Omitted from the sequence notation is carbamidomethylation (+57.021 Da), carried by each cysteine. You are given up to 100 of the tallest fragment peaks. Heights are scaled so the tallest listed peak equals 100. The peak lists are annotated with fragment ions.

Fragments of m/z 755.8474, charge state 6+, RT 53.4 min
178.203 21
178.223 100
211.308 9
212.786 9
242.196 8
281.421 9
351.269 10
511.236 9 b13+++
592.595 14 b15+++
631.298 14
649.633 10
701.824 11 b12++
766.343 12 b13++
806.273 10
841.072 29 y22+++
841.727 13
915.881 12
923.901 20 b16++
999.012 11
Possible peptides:
  HSLEGHLRDENNEEDAYPDNVHAAAEEK[+114.0429]SAIQANDHHPR: 60%

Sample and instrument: Sample: Homo sapiens. The sample: strain: HEK293T; material: cells; genotype: mysterin RZ finger mutant (H4509A) overexpression; extract: K-ε-GG ubiquitin remnant peptide enrichment. Digestion was done with trypsin. MS instrument: Orbitrap Fusion Lumos | fragmentation: HCD.